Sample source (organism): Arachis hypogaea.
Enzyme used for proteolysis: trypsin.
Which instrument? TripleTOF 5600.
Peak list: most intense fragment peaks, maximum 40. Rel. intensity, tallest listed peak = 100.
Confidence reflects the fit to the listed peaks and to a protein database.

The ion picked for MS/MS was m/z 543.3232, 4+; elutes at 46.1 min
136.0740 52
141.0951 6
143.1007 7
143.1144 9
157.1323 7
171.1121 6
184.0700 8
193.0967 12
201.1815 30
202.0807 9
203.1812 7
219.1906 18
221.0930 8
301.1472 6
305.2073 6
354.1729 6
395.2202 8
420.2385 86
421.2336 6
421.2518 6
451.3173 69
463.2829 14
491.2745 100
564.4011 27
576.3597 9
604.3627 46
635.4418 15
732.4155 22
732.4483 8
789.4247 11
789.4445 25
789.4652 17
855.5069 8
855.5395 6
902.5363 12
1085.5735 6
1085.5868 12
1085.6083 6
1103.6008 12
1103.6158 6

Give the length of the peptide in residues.
A total of 15 residues.

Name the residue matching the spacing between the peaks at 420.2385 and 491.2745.
Gap 71.0360: alanine (A), residue mass 71.0371.

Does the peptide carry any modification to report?
Yes, it is modified: an iTRAQ 8-plex tag on the N-terminus and an iTRAQ 8-plex tag on K15.

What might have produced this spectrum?
(+304.21)-DALQGLNSVIGYAIK(+304.21)
Probability: 99%
Also possible: none found

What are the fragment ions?
Y immonium 136.0740, int. GL 171.1121, int. NS-H2O 184.0700, int. GY-CO 193.0967, int. NS 202.0807, int. GY 221.0930, b1 420.2385, y1 451.3173, a2 463.2829, b2 491.2745, y2 564.4011, a3 576.3597, b3 604.3627, y3 635.4418, b4 732.4155, b5 789.4445, y5 855.5395, b6 902.5363, b8-H2O 1085.5868, b8 1103.6008

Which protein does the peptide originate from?
diaminopimelate decarboxylase (Ahy_B10g105507, A0A444X8L1), residues 114 to 128 (shared; other genes: 1).